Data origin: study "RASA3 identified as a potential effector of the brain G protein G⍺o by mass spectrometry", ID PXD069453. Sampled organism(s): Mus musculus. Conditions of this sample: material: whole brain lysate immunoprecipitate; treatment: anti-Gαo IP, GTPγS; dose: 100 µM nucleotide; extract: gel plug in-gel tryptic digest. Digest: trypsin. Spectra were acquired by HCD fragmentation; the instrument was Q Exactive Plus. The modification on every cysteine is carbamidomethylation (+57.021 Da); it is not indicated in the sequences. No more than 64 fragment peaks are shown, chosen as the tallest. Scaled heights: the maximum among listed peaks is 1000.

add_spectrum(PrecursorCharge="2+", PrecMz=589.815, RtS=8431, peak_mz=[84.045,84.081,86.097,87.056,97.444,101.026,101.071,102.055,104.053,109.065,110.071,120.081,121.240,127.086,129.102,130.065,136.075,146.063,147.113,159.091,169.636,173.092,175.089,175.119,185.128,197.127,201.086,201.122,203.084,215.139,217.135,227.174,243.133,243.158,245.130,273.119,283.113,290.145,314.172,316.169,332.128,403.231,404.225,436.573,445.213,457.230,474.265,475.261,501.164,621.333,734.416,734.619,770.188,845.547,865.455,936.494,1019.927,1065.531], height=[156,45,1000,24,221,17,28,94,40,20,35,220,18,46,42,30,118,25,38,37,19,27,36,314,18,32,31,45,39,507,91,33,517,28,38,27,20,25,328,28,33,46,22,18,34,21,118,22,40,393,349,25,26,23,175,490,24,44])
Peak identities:
175.119 → y1
290.145 → y2
403.231 → y3
474.265 → y4
621.333 → y5
734.416 → y6
865.455 → y7
936.494 → y8
1065.531 → y9
243.133 → b2
314.172 → b3
445.213 → b4
273.119 → y2-NH3
215.139 → a2
173.092 → int EA-CO
175.089 → int AM-CO
185.128 → int AL
201.086 → int EA
203.084 → int AM
217.135 → int ML-CO
245.130 → int ML
316.169 → int AML
332.128 → int EAM
84.045 → Imm-E-H2O
86.097 → Imm-L/I
102.055 → Imm-E
104.053 → Imm-M
120.081 → Imm-F
ID: LEAMLFALDR
Probability correct: 0.99
PTMs: none
Molecular formula: C53H87N13O15S
Theoretical neutral mass: 1177.6165 Da
Bond coverage: 9 of 9
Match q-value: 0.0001
Order taken from the database: none